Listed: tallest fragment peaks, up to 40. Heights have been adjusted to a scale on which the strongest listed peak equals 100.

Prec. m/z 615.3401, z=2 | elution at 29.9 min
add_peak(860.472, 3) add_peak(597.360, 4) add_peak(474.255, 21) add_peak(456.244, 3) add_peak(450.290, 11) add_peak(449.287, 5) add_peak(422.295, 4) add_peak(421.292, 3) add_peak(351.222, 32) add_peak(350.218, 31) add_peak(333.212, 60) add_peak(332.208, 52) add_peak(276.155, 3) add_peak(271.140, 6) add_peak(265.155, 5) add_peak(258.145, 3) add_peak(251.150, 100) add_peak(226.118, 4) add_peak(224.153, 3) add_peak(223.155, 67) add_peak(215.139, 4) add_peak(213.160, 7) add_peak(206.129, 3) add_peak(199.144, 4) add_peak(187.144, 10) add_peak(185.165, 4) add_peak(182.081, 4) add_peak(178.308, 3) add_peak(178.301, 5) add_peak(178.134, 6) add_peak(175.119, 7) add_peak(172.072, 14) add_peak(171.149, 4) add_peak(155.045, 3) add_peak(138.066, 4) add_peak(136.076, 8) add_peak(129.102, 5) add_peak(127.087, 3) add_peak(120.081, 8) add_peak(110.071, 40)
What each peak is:
* 276.155 = y2 +EK
* 474.255 = y4 +PT
* 860.472 = y8
* 172.072 = b2 +GN
* 271.140 = b3 +V
* 129.102 = y1-H2O
* 258.145 = y2-H2O
* 456.244 = y4-H2O
* 155.045 = b2-NH3
Assignment: GNVVSVSIPTEK, likely, 75%; or something unlisted, unlikely, 25%
Neutral mass: 1228.666 Da

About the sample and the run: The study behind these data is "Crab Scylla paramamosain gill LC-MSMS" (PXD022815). The sample comes from Scylla paramamosain. Protease used: trypsin. Spectra from Orbitrap Fusion Lumos, fragmentation method HCD.